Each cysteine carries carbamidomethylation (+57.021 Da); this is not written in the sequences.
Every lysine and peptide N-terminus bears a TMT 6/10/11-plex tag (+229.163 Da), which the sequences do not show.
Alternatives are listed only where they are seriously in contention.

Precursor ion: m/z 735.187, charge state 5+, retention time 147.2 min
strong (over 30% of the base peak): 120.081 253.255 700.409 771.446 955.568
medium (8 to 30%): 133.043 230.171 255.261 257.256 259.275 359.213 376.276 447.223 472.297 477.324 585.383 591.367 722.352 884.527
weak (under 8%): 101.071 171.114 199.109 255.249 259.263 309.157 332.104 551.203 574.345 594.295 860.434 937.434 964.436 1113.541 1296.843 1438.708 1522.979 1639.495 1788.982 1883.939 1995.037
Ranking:
- ELIDAIAPTQCGNLNLPDRPCPTGTFNTK - 90%
PTMs: only the fixed ones | Calculated monoisotopic mass: 3670.8853 Da | Matched intensity: 71% | Cleavages seen: 11 of 28 | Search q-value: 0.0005 | Protein: Uncharacterized protein (MGAL_10B025067, A0A8B6BE56) | Species: Mytilus galloprovincialis
Peak assignments: immonium Q at 101.07, immonium F at 120.08, immonium C(cam) at 133.04, internal PT-CO at 171.11, internal PT at 199.11, cleaved tag at 230.17, internal CGN at 332.10, b(1) at 359.21, y(1) at 376.28, b(2) at 472.30, y(2) at 477.32, y(3)-NH3 at 574.35, b(3) at 585.38, y(3) at 591.37, b(4) at 700.41, b(5) at 771.45, y(13)(2+) at 860.43, b(6) at 884.53, b(7) at 955.57

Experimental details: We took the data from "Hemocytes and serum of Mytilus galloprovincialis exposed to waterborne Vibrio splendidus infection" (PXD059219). Taxonomy: Mytilus galloprovincialis. Sample details: run type: fraction series; material: hemocytes; tmt mix: 5 control and 5 Vibrio splendidus infected pools; fraction: high pH fraction 6. The peptides result from digestion with trypsin. Which instrument? LTQ Orbitrap Elite.